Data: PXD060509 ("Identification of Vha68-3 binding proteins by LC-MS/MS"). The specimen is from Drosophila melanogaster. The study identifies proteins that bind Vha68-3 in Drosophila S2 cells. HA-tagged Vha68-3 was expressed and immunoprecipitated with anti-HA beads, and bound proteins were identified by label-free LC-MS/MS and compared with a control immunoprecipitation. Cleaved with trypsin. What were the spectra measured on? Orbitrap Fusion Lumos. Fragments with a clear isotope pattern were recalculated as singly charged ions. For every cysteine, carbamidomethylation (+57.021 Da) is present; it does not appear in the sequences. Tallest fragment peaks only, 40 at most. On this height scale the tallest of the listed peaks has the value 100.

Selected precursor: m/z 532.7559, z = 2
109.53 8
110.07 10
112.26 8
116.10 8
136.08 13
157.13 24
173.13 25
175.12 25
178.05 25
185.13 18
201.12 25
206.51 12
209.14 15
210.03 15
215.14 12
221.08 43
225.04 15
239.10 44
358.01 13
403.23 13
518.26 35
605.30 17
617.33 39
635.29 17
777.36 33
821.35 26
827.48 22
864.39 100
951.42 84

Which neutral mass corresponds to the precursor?
From (m/z − 1.00728) × 2 we get 1063.497 Da.

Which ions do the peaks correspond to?
864.39 y7
951.42 y8
617.33 y5
518.26 y4
777.36 y6
173.13 a2
201.12 b2
175.12 y1
403.23 y3

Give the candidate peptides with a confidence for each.
1. LSSCVDEVR, probability 99%

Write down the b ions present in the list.
b2.

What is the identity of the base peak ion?
Ion: y7. m/z: 864.39. Corresponds to the last 7 residues (SCVDEVR), charge 1+.

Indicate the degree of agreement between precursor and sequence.
The m/z calculates to 532.7557, so the error is +0.4 ppm.